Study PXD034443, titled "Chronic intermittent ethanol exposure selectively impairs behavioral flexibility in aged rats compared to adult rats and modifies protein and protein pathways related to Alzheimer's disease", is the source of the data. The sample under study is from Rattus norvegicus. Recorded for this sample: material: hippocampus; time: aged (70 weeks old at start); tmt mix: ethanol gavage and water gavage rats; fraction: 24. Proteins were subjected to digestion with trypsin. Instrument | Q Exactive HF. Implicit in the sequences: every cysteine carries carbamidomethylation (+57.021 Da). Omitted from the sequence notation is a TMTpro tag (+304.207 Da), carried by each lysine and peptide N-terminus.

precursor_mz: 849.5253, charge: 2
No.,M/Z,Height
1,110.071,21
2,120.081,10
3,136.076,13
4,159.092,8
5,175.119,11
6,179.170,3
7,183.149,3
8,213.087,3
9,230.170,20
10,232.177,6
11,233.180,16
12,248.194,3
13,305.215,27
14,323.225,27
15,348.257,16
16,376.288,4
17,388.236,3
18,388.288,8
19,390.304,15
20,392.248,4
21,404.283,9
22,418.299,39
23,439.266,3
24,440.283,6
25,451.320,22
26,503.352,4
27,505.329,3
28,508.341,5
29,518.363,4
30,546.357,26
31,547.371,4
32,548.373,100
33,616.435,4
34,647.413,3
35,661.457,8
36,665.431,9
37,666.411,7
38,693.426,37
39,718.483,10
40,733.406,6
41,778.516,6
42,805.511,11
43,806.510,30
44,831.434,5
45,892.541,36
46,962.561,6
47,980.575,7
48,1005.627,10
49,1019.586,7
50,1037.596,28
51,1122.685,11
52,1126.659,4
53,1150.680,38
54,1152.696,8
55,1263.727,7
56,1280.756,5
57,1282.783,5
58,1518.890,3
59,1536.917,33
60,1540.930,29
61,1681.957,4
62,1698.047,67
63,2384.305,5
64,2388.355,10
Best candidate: LQFISSGLPK
Match confidence: 99%
Modified residues: only the fixed ones; Elemental formula: C67[13C]14H134N14[15N]4O20; Calculated mass: 1697.0373 Da; Precursor mass error: -0.7 ppm; Explained intensity: 64%; Bonds covered: 9 of 9; From protein: Aconitate hydratase, mitochondrial (Aco2, Q9ER34); Location: 108-117; Neutral mass: 1697.036 Da; Stretches of unproven order: none
Explained peaks:
m/z 120.081: immonium F
m/z 305.215: cleaved tag
m/z 390.304: a1
m/z 418.299: b1
m/z 451.320: y1
m/z 518.363: a2
m/z 546.357: b2
m/z 548.373: y2
m/z 661.457: y3
m/z 665.431: a3
m/z 693.426: b3
m/z 718.483: y4
m/z 778.516: a4
m/z 805.511: y5
m/z 806.510: b4
m/z 892.541: y6
m/z 962.561: b6-H2O
m/z 980.575: b6
m/z 1005.627: y7
m/z 1019.586: b7-H2O
m/z 1037.596: b7
m/z 1122.685: a8
m/z 1150.680: b8
m/z 1152.696: y8
m/z 1263.727: y9-NH3
m/z 1280.756: y9
m/z 1698.047: parent